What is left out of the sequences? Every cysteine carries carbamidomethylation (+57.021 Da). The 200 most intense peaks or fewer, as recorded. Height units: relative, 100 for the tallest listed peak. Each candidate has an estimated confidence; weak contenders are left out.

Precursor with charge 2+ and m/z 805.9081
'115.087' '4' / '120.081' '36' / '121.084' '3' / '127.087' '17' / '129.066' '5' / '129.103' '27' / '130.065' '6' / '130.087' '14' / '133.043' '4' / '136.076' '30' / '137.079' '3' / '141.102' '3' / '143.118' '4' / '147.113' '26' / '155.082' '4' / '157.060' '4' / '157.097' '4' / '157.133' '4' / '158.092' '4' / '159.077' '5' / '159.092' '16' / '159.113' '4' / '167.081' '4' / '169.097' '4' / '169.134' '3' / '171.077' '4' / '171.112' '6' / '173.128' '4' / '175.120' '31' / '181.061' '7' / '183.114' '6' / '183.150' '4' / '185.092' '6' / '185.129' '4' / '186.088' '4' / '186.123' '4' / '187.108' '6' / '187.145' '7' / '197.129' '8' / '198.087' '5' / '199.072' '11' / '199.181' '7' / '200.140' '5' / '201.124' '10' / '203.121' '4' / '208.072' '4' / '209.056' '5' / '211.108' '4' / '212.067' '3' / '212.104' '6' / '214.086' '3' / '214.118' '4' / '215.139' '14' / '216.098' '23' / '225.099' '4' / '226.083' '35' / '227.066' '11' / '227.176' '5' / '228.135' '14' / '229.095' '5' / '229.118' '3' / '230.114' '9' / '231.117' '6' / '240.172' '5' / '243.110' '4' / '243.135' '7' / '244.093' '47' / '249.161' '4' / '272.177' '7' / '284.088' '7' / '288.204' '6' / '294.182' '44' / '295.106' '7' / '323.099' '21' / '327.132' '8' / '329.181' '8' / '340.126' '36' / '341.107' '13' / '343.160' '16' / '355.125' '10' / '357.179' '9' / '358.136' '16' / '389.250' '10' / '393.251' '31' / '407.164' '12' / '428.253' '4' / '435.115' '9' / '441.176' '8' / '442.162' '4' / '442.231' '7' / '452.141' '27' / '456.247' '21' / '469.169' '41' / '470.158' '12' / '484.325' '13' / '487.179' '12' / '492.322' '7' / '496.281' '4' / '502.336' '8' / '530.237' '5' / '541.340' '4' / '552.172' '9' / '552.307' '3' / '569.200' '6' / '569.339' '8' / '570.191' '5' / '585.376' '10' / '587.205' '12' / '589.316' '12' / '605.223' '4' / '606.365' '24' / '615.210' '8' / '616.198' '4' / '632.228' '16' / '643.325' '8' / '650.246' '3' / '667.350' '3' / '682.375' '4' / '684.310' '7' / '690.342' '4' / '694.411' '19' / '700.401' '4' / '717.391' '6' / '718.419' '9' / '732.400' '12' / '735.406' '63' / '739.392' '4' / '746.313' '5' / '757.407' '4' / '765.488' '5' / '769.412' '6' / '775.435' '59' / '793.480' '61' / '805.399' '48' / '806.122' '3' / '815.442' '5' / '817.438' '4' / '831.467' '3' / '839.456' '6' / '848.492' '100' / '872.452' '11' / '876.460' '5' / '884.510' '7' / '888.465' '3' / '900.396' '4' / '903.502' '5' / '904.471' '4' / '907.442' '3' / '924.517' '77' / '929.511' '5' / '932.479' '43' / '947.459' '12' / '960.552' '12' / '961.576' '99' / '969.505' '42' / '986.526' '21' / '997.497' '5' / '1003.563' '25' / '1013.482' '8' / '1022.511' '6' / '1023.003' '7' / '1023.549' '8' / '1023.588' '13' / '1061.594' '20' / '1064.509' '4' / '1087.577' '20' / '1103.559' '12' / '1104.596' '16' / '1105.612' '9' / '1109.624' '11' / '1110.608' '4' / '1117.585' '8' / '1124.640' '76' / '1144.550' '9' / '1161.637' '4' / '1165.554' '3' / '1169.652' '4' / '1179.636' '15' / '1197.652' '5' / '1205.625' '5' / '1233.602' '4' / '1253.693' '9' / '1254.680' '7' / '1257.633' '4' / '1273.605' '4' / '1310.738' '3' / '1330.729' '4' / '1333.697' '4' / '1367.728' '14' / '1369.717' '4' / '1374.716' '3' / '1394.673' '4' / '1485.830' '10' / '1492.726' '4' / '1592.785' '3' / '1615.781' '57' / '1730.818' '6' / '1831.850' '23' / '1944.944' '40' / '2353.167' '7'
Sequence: ENNEYLLENVVFK
Assignment confidence: 0.99
Also possible: -
Mods: none
Calculated monoisotopic mass: 1609.7988 Da
Precursor mass error: +1.8 ppm
Protein match: Glycosyltransferase family 4 protein (HWQ14_12965, A0A7H8UG08)
Position in protein: 214-226
Precursor neutral mass: 1609.802 Da
Residues the ladder does not order: E1-N2
Interpreted peaks: 120.081 = imm(F), 121.084 = imm(F)+i, 129.103 = y1-H2O, 130.087 = y1-NH3, 136.076 = imm(Y), 137.079 = imm(Y)+i, 147.113 = y1, 186.123 = int NV-CO, 199.181 = int LL-CO, 214.118 = int NV, 215.139 = int LE-CO, 216.098 = a2, 226.083 = b2-H2O, 227.066 = b2-NH3, 227.176 = int LL, 229.095 = int NN, 243.135 = int LE, 244.093 = b2, 294.182 = y2, 340.126 = b3-H2O, 341.107 = b3-NH3, 343.160 = int ENV, 357.179 = int LEN, 358.136 = b3, 393.251 = y3, 442.231 = int ENVV, 456.247 = int LENV, 469.169 = b4-H2O, 470.158 = b4-NH3, 487.179 = b4, 492.322 = y4, 606.365 = y5, 632.228 = b5-H2O, 650.246 = b5, 717.391 = y6-H2O, 735.406 = y6, 831.467 = y7-NH3, 848.492 = y7, 961.576 = y8, 1124.640 = y9, 1253.693 = y10, 1367.728 = y11

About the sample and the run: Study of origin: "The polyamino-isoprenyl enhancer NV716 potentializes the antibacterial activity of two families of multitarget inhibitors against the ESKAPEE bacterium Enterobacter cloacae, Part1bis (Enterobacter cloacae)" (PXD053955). The sample under study is from Enterobacter cloacae. Sample conditions: strain: ATCC 23355; material: cell lysate; extract: streptavidin enrichment of click-labelled proteins. Enzyme used for proteolysis: trypsin. These spectra were measured on Q Exactive Plus. Peaks come from MaxQuant's processed lists, in which most multiply charged fragments are given as 1+.